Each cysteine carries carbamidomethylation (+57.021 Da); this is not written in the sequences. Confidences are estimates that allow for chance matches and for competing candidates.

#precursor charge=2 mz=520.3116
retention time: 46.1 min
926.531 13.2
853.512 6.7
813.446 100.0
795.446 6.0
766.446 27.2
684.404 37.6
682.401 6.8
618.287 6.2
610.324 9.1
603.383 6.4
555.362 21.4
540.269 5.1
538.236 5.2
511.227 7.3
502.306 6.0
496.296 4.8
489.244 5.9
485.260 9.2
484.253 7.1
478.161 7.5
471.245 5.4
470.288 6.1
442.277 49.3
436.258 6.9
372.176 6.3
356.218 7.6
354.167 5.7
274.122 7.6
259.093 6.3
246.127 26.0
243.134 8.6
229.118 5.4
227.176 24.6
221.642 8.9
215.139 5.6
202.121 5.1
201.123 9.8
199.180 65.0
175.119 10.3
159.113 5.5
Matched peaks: [(175.119, "y1"), (199.180, "a2"), (215.139, "internal LE-CO"), (221.642, "y4^2"), (227.176, "b2"), (243.134, "internal LE"), (259.093, "internal EE"), (354.167, "internal LEE-H2O"), (356.218, "b3"), (372.176, "internal LEE"), (442.277, "y4"), (485.260, "b4"), (555.362, "y5"), (684.404, "y6"), (813.446, "y7"), (926.531, "y8")]
Rank 1: LLEELPVAR - 0.99
Modified residues: none
Calculated monoisotopic mass: 1038.6073 Da
Share of listed intensity explained: 66%
Bonds covered: 6 of 8
Protein: Small ribosomal subunit protein mS29 (TGME49_310118, S8GCU6)
Protein's organism: Toxoplasma gondii

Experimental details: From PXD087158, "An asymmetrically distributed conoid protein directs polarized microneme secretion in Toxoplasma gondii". The biological source of the sample is Toxoplasma gondii ME49. Proximity-labelling proteomics in Toxoplasma gondii to map protein neighbourhoods of the inner conoid. CF5-TurboID samples were compared with cytosolic TurboID controls, and N- and C-terminal ICAT TurboID fusions were compared with matching controls, with two to three biological replicates each. Conditions of this sample: extract: streptavidin enrichment of biotinylated proteins, in-gel tryptic digest. Cleaved with trypsin.